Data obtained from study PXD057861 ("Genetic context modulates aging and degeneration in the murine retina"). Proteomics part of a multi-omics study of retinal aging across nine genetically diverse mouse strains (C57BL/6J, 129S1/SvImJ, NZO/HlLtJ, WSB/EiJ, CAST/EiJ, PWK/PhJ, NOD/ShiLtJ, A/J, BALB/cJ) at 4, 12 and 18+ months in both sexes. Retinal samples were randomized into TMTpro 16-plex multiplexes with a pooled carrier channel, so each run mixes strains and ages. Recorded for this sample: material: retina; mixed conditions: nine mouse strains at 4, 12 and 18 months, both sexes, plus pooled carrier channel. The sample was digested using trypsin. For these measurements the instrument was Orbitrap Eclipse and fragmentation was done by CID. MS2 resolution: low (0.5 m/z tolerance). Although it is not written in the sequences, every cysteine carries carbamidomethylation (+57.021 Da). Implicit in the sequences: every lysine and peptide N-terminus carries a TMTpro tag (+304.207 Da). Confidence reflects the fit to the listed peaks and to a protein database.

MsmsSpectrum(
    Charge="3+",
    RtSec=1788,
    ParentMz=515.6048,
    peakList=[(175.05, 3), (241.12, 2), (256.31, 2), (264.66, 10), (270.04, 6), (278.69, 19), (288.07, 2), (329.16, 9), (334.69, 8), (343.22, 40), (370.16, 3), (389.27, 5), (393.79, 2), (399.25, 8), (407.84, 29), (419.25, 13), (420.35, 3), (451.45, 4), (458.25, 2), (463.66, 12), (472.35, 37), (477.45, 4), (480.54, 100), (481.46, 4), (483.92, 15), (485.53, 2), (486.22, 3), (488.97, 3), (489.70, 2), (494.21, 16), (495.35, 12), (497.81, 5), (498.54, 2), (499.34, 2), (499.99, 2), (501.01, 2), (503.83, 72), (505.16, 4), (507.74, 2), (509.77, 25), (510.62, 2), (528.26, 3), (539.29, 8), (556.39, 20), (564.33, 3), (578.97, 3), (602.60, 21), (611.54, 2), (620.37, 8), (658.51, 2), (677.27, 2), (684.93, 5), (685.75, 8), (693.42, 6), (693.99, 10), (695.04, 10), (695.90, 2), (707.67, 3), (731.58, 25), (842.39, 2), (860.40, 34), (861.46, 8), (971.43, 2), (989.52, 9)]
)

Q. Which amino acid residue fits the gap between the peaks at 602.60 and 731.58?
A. The difference is 128.98, which corresponds to glutamate (E), residue mass 129.04.

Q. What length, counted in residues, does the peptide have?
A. It contains 10 residues.

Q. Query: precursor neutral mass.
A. Subtract 1.00728 from the m/z and multiply the result by 3: 1543.793 Da.

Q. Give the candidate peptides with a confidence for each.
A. {"NHEEEVNTLR": "99%"}

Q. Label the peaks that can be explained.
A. 175.05 y1, 389.27 y3, 602.60 y5, 731.58 y6, 860.40 y7, 989.52 y8, 419.25 b1, 556.39 b2, 278.69 b2++, 343.22 b3++, 407.84 b4++, 472.35 b5++, 578.97 b7++, 539.29 b2-NH3, 620.37 b8-H2O++, 463.66 b5-H2O++ or b5-NH3++, 509.77 precursor-H2O+++, 420.35 b1 13C, 861.46 y7 13C

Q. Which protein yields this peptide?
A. Keratin, type I cuticular Ha1 (Krt31, Q61765), residues 193 to 202 (not unique: other genes encoding it, 2).

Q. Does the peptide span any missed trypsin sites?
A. No, none.

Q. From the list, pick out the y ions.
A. y1, y3, y5, y6, y7 and y8.

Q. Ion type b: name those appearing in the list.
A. b1, b2, b3, b4, b5 and b7.